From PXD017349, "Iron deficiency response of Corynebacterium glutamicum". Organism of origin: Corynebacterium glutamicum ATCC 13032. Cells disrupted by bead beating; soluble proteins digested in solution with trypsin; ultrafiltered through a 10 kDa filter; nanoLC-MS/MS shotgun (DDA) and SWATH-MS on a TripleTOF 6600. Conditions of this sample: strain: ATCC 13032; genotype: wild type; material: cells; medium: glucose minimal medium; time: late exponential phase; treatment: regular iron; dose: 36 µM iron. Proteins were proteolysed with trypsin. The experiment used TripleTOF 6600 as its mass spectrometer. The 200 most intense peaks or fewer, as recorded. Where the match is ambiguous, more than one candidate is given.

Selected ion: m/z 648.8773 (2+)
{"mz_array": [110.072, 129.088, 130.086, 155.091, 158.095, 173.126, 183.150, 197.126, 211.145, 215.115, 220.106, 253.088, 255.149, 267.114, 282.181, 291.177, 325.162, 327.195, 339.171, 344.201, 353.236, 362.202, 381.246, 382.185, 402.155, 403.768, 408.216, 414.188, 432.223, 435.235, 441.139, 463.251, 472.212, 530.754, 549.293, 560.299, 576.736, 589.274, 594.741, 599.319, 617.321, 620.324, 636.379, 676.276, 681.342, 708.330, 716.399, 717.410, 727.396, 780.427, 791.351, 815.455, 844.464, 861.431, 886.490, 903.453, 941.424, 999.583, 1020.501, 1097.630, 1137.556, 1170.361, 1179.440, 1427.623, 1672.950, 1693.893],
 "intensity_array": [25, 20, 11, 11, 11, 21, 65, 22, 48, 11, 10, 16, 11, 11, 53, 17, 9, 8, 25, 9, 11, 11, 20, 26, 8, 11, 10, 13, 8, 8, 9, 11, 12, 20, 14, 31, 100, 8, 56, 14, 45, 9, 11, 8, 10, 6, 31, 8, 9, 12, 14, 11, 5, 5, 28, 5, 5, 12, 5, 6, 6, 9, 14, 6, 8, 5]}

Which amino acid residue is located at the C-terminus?
K, that is, lysine.

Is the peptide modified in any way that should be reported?
No, none.

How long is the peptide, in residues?
Residues: 14.

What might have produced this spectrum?
  VTPIAVVGPTASGK (prob. 0.99)

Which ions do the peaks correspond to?
130.086 is y1-17 | 173.126 is a2 | 282.181 is internal-PIA | 362.202 is y4 | 381.246 is internal-PIAV | 435.235 is y10-17(2+) | 463.251 is y5 | 560.299 is y6 | 599.319 is y7-18 | 617.321 is y7 | 716.399 is y8 | 815.455 is y9 | 886.490 is y10 | 999.583 is y11

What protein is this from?
tRNA dimethylallyltransferase (miaA, Q8NP72), residues 2 to 15.

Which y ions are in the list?
y4, y5, y6, y7, y8, y9, y10 and y11.

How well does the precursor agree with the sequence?
The error is -3.7 ppm relative to the theoretical m/z of 648.8797.